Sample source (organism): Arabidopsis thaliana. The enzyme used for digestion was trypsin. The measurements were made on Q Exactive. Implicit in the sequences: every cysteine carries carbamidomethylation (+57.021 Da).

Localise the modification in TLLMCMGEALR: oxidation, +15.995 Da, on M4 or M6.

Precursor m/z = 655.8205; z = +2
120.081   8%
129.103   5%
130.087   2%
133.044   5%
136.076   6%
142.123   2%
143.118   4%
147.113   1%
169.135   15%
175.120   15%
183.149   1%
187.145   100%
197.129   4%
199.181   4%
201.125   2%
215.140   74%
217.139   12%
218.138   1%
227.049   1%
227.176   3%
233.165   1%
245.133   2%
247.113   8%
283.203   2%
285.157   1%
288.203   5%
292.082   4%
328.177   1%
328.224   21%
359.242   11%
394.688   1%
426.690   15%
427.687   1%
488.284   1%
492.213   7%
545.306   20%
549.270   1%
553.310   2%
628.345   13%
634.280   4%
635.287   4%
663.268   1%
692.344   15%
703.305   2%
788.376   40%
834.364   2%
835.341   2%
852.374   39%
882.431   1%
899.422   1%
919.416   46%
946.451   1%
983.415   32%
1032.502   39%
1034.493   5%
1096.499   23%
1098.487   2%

The site is M6, that is, TLLMCM[+15.9949]GEALR. With the modification on M6 there is a fit to y(7)++ at 426.690, y(6) at 692.344 and y(7) at 852.374; with it on M4 there is not.

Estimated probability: 0.99
Assigned peaks: 187.15: a(2) | 215.14: b(2) | 919.42: y(8)-CH4SO | 788.38: y(7)-CH4SO | 852.37: y(7) | 1032.50: y(9)-CH4SO | 983.42: y(8) | 1096.50: y(9) | 328.22: b(3) | 545.31: y(5) | 692.34: y(6) | 175.12: y(1) | 426.69: y(7)++ | 628.35: y(6)-CH4SO | 217.14: LM-CO internal | 359.24: y(3) | 492.21: y(8)++ | 288.20: y(2) | 133.04: imm. C(cam) | 199.18: LL-CO internal | 197.13: b(2)-H2O | 292.08: MC internal | 227.18: LL internal | 245.13: LM internal | 834.36: y(7)-H2O | 835.34: y(7)-NH3 | 488.28: y(4) | 394.69: y(7)-CH4SO++